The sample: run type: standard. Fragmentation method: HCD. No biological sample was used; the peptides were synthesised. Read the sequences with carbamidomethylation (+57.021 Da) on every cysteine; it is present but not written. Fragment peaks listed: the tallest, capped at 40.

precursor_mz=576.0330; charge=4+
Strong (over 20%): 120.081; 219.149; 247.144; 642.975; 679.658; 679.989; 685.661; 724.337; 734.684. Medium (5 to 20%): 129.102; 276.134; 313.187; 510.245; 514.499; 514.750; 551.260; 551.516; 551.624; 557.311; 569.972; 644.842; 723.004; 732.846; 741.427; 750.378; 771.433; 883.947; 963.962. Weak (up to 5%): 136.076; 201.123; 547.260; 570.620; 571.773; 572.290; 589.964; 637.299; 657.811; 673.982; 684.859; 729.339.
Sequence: VFQCDTYVKVSHIFSNSNR (90%)
PTMs: only the fixed ones; Theoretical neutral mass: 2300.1008 Da; Precursor mass error: +0.9 ppm; Backbone bonds with an ion: 7 of 18; Measured neutral mass: 2300.103 Da
Peak annotations:
m/z 120.081: Imm-F
m/z 136.076: Imm-Y
m/z 219.149: a2+
m/z 247.144: b2+
m/z 276.134: int(FQ)
m/z 514.499: y17++++
m/z 514.750: y17++++ iso1
m/z 571.773: p-NH3++++
m/z 642.975: y16+++
m/z 644.842: y11++
m/z 685.661: y17+++
m/z 724.337: y6+
m/z 732.846: b12++
m/z 734.684: y18+++
m/z 883.947: y15++
m/z 963.962: y16++